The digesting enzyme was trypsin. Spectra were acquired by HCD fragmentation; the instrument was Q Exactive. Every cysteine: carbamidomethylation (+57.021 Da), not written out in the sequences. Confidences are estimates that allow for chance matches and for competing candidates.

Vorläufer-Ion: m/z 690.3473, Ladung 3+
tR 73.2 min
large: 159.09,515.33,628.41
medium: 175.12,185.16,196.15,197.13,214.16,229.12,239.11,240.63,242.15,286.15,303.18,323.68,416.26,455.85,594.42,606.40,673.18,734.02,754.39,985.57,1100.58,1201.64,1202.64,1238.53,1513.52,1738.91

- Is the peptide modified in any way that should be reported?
  Nope.

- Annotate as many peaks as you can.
  175.12 y(1), 303.18 y(2), 416.26 y(3), 515.33 y(4), 628.41 y(5), 985.57 y(9), 1100.58 y(10), 1201.64 y(11), 242.15 b(2), 286.15 y(2)-NH3, 1238.53 b(12)-NH3, 214.16 a(2), 239.11 int TH, 159.09 W immonium, 1202.64 y(11) 13C

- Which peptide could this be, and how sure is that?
  1. QILCDTHTDGGGWIVLQR (99%)

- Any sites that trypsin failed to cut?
  None.

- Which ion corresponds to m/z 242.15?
  The peak at m/z 242.15 comes from b(2), that is, the first 2 residues (QI), charge 1+.

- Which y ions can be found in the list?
  y1, y2, y3, y4, y5, y9, y10 and y11.